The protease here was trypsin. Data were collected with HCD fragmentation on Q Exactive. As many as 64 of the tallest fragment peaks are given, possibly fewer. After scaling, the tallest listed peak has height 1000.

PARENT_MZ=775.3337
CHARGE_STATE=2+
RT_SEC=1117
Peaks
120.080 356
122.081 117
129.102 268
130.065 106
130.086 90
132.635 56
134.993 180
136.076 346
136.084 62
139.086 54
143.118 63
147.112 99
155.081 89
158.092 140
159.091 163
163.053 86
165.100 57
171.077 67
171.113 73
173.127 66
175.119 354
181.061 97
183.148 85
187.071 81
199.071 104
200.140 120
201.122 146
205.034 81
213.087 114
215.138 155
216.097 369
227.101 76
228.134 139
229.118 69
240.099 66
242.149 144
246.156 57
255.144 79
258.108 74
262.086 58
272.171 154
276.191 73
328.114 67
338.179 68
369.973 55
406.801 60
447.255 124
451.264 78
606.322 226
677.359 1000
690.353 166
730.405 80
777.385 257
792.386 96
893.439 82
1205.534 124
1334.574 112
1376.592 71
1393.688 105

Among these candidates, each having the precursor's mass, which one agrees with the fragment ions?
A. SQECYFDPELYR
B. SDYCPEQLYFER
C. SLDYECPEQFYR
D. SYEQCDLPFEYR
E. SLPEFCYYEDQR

The answer is A, SQECYFDPELYR. In terms of matched b and y ions, the counts are 8 for A, 1 for B, 3 for C, 2 for D and 2 for E.

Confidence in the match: very strong
Assignments: 175.119 -> y1, 338.179 -> y2, 451.264 -> y3, 677.359 -> y5, 792.386 -> y6, 1205.534 -> y9, 1334.574 -> y10, 216.097 -> b2, 158.092 -> y1-NH3, 199.071 -> b2-NH3, 328.114 -> b3-NH3, 213.087 -> DP internal, 227.101 -> PE internal, 240.099 -> QE-H2O internal, 258.108 -> QE internal, 120.080 -> immonium F, 136.076 -> immonium Y